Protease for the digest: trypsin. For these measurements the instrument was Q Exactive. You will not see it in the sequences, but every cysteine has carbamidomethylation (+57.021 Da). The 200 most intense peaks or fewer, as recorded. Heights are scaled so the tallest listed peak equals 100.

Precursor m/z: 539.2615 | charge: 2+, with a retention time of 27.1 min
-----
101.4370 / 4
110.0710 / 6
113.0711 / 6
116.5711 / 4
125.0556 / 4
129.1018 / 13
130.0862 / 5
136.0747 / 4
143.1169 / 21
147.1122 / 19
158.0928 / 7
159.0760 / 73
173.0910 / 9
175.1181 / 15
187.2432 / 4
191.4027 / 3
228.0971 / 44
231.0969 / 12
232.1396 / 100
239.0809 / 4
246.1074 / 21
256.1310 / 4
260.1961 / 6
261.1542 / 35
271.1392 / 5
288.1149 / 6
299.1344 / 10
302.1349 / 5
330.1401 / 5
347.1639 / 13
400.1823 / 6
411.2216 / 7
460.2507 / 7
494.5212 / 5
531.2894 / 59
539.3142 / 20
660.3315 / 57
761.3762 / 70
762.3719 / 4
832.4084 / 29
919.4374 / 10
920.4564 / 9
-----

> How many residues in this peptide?
It has 11 residues.

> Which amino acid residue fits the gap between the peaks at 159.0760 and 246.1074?
Taking the difference yields 87.0314, in agreement with serine (S), residue mass 87.0320.

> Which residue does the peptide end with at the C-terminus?
Arginine, written R.

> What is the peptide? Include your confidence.
TGSATEAIDGR
Assignment confidence: 0.99
Competing matches: none in contention

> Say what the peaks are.
175.1181: y(1) | 232.1396: y(2) | 347.1639: y(3) | 460.2507: y(4) | 531.2894: y(5) | 660.3315: y(6) | 761.3762: y(7) | 832.4084: y(8) | 919.4374: y(9) | 159.0760: b(2) | 246.1074: b(3) | 158.0928: y(1)-NH3 | 330.1401: y(3)-NH3 | 228.0971: b(3)-H2O | 299.1344: b(4)-H2O | 400.1823: b(5)-H2O | 173.0910: int AT | 231.0969: int TE | 302.1349: int ATE